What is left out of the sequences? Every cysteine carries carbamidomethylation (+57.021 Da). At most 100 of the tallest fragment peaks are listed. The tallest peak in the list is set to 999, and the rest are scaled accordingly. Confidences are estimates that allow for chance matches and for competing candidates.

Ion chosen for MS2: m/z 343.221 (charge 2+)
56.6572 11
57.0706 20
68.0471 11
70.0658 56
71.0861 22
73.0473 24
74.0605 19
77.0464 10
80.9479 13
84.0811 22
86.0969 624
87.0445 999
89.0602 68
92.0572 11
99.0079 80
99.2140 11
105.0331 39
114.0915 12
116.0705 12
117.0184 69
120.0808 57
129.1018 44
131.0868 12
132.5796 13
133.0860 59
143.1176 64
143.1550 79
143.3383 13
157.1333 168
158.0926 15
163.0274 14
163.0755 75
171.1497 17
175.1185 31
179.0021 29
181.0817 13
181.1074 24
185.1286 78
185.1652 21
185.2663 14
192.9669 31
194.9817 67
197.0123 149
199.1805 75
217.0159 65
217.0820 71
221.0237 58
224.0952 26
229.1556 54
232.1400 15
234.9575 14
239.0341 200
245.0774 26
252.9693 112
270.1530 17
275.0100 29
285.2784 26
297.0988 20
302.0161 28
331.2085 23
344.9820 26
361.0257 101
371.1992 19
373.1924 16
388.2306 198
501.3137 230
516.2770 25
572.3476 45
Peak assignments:
mz,ion
175.1185,y1 +R
232.1400,y2 +G
331.2085,y3 +V
388.2306,y4 +G
501.3137,y5 +L
572.3476,y6 +A
185.1286,b2 +LA
158.0926,y1-NH3
371.1992,y4-NH3
157.1333,a2
86.0969,immonium L/I
Assignment: LALGVGR
Confidence: 0.99
Next best: none found
PTMs: none | Chemical formula: C30H56N10O8 | Share of listed intensity explained: 31% | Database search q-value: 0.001 | Order taken from the database: none

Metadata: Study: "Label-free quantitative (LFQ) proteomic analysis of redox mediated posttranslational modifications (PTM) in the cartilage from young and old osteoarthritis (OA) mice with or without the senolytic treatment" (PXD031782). The sample under study is from Mus musculus. Sample conditions: strain: C57BL/6; material: knee joint cartilage; health: osteoarthritis (anterior cruciate ligament transection). The digestion used trypsin. Source instrument: Q Exactive HF.